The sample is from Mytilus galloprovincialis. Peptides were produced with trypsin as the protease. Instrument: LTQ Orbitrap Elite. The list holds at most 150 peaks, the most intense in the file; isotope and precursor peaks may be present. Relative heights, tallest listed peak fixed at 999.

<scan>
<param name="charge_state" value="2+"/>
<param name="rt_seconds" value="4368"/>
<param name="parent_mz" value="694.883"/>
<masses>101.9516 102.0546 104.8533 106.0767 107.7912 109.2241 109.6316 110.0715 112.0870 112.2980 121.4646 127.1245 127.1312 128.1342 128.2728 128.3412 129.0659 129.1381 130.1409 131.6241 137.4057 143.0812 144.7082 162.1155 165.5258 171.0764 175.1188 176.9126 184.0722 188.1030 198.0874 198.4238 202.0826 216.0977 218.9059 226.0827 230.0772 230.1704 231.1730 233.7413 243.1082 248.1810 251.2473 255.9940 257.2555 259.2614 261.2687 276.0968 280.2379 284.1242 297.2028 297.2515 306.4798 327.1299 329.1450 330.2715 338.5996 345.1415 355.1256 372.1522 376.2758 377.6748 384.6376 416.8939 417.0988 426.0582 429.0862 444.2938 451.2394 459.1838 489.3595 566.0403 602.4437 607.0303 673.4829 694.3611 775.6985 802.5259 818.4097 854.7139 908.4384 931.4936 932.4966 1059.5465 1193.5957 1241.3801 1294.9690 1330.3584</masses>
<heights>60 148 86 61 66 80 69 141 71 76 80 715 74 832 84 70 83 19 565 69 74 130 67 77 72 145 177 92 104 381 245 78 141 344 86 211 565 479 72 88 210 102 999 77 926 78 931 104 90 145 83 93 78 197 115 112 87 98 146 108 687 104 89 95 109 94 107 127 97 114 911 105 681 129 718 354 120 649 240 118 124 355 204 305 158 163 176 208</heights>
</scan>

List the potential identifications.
{"NTENQEALLK(+229.16)": "confident"}

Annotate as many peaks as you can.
{"102.0546": "immonium E", "127.1245": "reporter ion", "127.1312": "reporter ion", "128.1342": "reporter ion", "129.1381": "reporter ion", "130.1409": "reporter ion", "188.1030": "a2", "198.0874": "b2-H2O", "216.0977": "b2", "230.1704": "tag ion", "231.1730": "tag ion M+1", "327.1299": "b3-H2O", "329.1450": "int QEA", "345.1415": "b3", "372.1522": "int ENQ", "376.2758": "y1", "459.1838": "b4", "489.3595": "y2", "602.4437": "y3", "673.4829": "y4", "802.5259": "y5"}

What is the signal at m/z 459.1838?
The peak at m/z 459.1838 is the ion b4, which here means the first 4 residues (NTEN), charge 1+.

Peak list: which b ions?
b2, b3 and b4.

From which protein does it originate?
WW domain-containing oxidoreductase (MGAL_10B022414, A0A8B6EIP0), residues 300 to 309.